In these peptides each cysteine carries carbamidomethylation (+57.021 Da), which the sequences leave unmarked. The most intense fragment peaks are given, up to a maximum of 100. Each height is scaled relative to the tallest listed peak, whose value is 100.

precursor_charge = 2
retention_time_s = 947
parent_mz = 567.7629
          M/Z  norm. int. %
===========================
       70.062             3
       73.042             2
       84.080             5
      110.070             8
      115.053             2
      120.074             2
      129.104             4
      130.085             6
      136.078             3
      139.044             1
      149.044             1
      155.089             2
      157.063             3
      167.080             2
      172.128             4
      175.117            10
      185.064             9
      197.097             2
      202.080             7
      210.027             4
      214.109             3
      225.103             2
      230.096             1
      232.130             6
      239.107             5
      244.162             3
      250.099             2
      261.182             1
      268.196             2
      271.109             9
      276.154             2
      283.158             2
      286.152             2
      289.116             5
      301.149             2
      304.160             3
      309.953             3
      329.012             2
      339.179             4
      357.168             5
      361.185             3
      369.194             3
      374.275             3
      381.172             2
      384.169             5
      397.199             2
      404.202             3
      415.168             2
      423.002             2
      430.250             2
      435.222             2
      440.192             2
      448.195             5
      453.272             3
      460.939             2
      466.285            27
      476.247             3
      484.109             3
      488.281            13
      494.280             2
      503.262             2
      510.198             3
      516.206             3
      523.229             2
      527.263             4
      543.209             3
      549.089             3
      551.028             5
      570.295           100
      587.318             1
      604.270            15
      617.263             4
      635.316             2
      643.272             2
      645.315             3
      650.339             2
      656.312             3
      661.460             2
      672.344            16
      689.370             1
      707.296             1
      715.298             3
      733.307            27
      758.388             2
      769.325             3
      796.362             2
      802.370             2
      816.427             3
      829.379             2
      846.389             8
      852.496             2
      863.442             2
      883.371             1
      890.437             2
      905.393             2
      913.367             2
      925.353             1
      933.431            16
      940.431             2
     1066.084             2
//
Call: SNSLENEEGR
How sure: high, 99%
Other possibilities: n/a
Mods: none; Molecular formula: C43H71N15O21; Calculated monoisotopic mass: 1133.4949 Da; Bonds covered: 6 of 9; Protein's organism: Homo sapiens; Neutral mass: 1133.511 Da
Fragment annotation: y6 (733.307); y8 (933.431); y5 (604.270); y1 (175.117); b3-H2O (271.109); y7 (846.389); b2 (202.080); b3 (289.116); y3 (361.185); y6-H2O (715.298); y7-NH3 (829.379)

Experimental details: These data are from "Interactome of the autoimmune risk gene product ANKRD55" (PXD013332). Sample from Homo sapiens. Proteins were digested with trypsin. These are CID spectra.